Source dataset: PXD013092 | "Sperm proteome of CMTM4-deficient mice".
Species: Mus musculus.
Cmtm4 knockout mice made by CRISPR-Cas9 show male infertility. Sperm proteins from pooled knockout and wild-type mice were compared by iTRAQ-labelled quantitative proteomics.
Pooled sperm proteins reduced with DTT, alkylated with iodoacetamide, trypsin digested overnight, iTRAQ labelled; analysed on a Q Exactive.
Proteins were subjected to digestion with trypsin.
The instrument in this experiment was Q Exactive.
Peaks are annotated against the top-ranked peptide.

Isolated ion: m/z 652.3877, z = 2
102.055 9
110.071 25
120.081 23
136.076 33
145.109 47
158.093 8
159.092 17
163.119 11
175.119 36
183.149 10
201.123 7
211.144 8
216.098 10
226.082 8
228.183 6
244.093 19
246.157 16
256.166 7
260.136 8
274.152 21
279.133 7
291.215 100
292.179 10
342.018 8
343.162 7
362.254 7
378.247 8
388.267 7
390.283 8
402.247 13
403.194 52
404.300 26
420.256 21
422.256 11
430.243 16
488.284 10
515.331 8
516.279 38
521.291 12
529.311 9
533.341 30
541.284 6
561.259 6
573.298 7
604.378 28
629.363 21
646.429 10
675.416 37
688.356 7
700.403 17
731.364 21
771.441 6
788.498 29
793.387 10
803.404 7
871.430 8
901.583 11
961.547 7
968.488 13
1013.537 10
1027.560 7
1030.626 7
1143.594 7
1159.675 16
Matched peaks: {"immonium E": 102.055, "cleaved tag": 145.109, "a1": 246.157, "int(LAA)": 256.166, "b1": 274.152, "y1": 291.215, "y2-18": 402.247, "b2": 403.194, "y2": 420.256, "a3": 488.284, "y3-18": 515.331, "b3": 516.279, "y3": 533.341, "y4": 604.378, "b4": 629.363, "y5": 675.416, "b5": 700.403, "b6": 771.441, "y6": 788.498, "y7": 901.583, "y8": 1030.626}
Peptide call: [iTRAQ4plex]-EEILAALEK[iTRAQ4plex] (confidence 0.99)
Modifications: an iTRAQ 4-plex tag on the N-terminus and an iTRAQ 4-plex tag on K9
Elemental formula: C53[13C]6H102N12[15N]2O18
Intensity explained: 51%
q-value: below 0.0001
From protein: Prosaposin (Psap, Q61207)
Location: 463-471
Taxon: Mus musculus
Observed mass: 1302.761 Da
Stretches of unproven order: none